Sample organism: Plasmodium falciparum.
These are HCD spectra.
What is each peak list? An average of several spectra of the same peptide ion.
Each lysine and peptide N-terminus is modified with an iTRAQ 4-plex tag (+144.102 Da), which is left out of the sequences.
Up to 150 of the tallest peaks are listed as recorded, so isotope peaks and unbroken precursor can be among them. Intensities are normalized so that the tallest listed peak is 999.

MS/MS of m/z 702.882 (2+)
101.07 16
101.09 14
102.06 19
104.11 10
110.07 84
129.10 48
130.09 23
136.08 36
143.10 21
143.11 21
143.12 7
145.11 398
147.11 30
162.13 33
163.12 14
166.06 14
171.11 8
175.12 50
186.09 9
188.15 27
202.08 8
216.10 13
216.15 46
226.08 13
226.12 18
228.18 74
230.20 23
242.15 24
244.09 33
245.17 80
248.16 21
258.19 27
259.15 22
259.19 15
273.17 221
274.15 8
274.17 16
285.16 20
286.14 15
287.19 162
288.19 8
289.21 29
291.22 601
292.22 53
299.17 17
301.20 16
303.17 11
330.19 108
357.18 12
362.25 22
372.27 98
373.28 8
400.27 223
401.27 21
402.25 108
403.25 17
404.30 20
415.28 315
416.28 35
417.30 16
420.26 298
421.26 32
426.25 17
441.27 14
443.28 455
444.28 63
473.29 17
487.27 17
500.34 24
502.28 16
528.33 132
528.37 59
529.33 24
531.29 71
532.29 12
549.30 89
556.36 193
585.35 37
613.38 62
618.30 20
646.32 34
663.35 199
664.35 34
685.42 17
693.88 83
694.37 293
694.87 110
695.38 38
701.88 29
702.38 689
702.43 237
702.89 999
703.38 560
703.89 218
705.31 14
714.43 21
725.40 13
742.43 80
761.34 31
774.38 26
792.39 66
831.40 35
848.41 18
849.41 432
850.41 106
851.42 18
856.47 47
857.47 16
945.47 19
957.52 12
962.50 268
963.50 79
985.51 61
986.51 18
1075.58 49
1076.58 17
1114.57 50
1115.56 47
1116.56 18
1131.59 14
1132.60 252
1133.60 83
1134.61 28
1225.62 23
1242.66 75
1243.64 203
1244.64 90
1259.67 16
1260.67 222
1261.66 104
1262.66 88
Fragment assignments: y1 (291.22) | y2 (420.26) | y3 (549.30) | y4 (663.35) | y5 (792.39) | y6 (849.41) | y7 (962.50) | y8 (1075.58) | y9 (1132.60) | b1 (273.17) | b2 (330.19) | b3 (443.28) | b4 (556.36) | b5 (613.38) | b6 (742.43) | b7 (856.47) | b8 (985.51) | b9 (1114.57) | y2-H2O (402.25) | y3-H2O (531.29) | y4-NH3 (646.32) | y5-H2O (774.38) | y6-H2O (831.40) | y7-NH3 (945.47) | b3-NH3 (426.25) | b6-NH3 (725.40) | a1 (245.17) | a3 (415.28) | a4 (528.37) | a6 (714.43) | a8 (957.52) | prec-H2O 2+ (693.88) | prec-NH3 2+ (694.37) | prec 2+ (702.89) | internal-GL-CO (143.12) | internal-GL (171.11) | internal-EN-CO (216.10) | internal-EN-H2O (226.08) | internal-EN (244.09) | immonium Q (101.07) | immonium E (102.06) | whole tag (145.11) | b1 M+1 (274.17) | y1 M+1 (292.22) | y2-H2O M+1 (403.25) | a3 M+1 (416.28) | y2 M+1 (421.26) | b3 M+1 (444.28) | y3-H2O M+1 (532.29) | y4 M+1 (664.35) | prec-NH3 2+ M+1 (694.87) | prec-NH3 2+ M+2 (695.38) | prec 2+ M+1 (703.38) | prec 2+ M+2 (703.89) | y6 M+1 (850.41) | y6 M+2 (851.42) | b7 M+1 (857.47) | y7 M+1 (963.50) | b8 M+1 (986.51) | y8 M+1 (1076.58) | b9 M+1 (1115.56) | b9 M+2 (1116.56) | y9 M+1 (1133.60) | y9 M+2 (1134.61)
Rank 1: QGLLGENEEK - almost certain
Backbone bonds with an ion: 9 of 9